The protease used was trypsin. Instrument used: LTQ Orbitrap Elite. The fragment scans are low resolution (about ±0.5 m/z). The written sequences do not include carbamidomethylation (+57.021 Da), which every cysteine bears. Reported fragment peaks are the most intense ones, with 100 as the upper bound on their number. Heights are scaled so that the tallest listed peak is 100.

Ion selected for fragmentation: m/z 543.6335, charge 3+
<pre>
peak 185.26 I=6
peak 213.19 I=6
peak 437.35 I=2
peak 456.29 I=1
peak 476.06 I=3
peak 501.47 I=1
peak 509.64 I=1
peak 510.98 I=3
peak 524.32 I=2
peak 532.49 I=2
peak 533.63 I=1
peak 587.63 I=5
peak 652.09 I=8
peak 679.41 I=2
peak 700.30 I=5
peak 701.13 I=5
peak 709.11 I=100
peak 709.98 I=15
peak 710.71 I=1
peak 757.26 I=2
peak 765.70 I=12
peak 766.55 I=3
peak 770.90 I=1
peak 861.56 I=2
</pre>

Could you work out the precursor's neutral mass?
1627.879 Da = 3 × (m/z − 1.00728).

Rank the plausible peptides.
VLNERPLQNQYVR
Confidence: 99%

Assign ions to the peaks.
- 185.26: a2
- 213.19: b2
- 456.29: b4
- 476.06: b8^2
- 510.98: y12^3
- 587.63: y9^2
- 652.09: y10^2
- 679.41: y5
- 709.11: y11^2
- 765.70: y12^2

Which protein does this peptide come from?
Uncharacterized protein (Tb10.6k15.3290, Q38AM5), residues 237 to 249.

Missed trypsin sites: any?
None were missed.

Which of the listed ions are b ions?
b2, b4 and b8.